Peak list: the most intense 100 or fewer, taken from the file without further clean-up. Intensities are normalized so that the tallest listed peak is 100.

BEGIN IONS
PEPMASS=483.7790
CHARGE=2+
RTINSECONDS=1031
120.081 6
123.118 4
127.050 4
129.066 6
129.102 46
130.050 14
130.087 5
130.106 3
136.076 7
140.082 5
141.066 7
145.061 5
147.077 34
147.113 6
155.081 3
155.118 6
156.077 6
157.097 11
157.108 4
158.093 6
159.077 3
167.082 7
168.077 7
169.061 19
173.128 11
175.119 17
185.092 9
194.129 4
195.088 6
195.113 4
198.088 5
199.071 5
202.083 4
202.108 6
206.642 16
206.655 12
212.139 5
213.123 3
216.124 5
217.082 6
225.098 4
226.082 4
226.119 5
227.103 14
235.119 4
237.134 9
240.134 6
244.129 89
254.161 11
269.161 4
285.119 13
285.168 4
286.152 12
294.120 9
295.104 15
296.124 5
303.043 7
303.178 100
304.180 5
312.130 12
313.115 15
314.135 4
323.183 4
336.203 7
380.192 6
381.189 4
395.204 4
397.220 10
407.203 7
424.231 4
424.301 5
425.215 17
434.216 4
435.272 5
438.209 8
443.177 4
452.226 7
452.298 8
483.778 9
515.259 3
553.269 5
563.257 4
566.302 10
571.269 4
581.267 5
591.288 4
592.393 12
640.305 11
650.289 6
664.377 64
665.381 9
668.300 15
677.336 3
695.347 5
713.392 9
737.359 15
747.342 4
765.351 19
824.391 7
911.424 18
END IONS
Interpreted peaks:
y1 175.119
y2 303.178
y4 515.259
y6 713.392
b2 254.161
b4 452.298
b6 664.377
y1-H2O 157.108
y1-NH3 158.093
y2-H2O 285.168
y2-NH3 286.152
b2-NH3 237.134
b3-NH3 336.203
b4-NH3 435.272
a4 424.301
p^2 483.778
y2 iso1 304.180
b6 iso1 665.381
Likeliest peptide: PRVVPDQR
Conf.: strong
Other candidates: none in contention
Modifications: none
Chemical formula: C41H71N15O12
Intensity explained: 28%
Protein match: Core-binding factor subunit beta (CBFB, Q13951)
Location: 2-9
Observed mass: 965.543 Da
Order taken from the database: P1-R2, P5-D6

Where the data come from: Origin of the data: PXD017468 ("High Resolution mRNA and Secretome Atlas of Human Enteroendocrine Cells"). The sample was prepared from Homo sapiens. Sample details: material: organoid conditioned medium; treatment: forskolin; dose: 10 µM; time: 24 h secretion after 5 days differentiation; extract: 10 kDa filtrate, endogenous peptides. Protease used: trypsin. The measurements used Q Exactive HF as the mass spectrometer and HCD for fragmentation.